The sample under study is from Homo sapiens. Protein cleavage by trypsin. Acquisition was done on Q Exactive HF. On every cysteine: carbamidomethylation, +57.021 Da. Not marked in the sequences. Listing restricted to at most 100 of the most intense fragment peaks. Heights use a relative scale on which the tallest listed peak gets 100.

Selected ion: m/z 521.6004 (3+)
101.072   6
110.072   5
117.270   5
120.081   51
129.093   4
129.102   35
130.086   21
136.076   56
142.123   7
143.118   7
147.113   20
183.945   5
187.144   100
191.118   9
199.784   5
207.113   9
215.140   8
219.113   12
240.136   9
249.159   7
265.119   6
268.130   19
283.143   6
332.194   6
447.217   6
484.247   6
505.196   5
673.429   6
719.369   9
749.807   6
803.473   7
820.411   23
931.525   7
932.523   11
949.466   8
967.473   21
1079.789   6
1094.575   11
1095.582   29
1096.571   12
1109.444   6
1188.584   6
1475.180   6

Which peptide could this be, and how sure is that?
TIFAYFTGSKDAGGK [high, 99%]

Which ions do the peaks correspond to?
| m/z | ion |
|---|---|
| 120.081 | F immonium |
| 129.102 | y1-18 |
| 130.086 | y1-17 |
| 136.076 | Y immonium |
| 147.113 | y1 |
| 187.144 | a2 |
| 191.118 | internal FA-28 |
| 215.140 | b2 |
| 219.113 | internal FA |
| 332.194 | y4 |
| 447.217 | y5 |
| 484.247 | y10^2+ |
| 719.369 | y8 |
| 820.411 | y9 |